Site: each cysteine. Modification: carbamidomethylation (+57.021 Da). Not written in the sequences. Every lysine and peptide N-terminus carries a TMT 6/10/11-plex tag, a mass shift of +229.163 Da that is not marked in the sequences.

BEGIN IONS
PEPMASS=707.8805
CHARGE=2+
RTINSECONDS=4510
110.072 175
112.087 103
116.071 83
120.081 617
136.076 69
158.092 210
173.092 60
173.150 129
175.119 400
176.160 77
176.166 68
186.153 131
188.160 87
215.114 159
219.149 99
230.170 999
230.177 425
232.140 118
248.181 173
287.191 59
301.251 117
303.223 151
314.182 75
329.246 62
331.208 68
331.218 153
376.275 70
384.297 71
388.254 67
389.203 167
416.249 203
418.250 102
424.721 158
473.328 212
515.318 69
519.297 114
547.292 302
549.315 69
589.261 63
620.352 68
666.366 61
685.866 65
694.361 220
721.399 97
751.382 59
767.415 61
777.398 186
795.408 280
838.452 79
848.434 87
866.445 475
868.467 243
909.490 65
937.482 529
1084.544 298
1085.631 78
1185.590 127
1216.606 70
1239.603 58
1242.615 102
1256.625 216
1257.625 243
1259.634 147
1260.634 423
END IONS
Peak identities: imm R-NH3 at 112.09 | imm F at 120.08 | y(1)-NH3 at 158.09 | internal TA at 173.09 | y(1) at 175.12 | y(2)-NH3 at 215.11 | tag ion at 230.17 | y(2) at 232.14 | a(1) at 303.22 | y(3)-NH3 at 314.18 | y(3) at 331.21 | b(1) at 331.22 | b(2) at 418.25 | a(3) at 519.30 | b(3) at 547.29 | y(5) at 549.32 | y(6) at 620.35 | a(4) at 666.37 | b(4) at 694.36 | y(7) at 721.40 | a(5) at 767.42 | b(5)-H2O at 777.40 | b(5) at 795.41 | a(6) at 838.45 | b(6)-H2O at 848.43 | b(6) at 866.45 | y(8) at 868.47 | a(7) at 909.49 | b(7) at 937.48 | b(8) at 1084.54
Hits:
* TSEFTAAFVGR (secure, 99%)
Modifications: only the fixed ones
Formula: C61[13C]4H100N15[15N]O19
Intensity explained: 59%
Bond coverage: 10 of 10
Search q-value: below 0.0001
Taxon: Homo sapiens

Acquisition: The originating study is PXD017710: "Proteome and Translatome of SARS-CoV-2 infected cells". Sample from Homo sapiens. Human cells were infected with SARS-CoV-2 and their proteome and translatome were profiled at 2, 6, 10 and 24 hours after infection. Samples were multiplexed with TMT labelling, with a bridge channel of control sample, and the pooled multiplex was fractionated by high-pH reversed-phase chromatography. For digestion, trypsin was used. Fragment spectra were generated by HCD and measured on Q Exactive HF.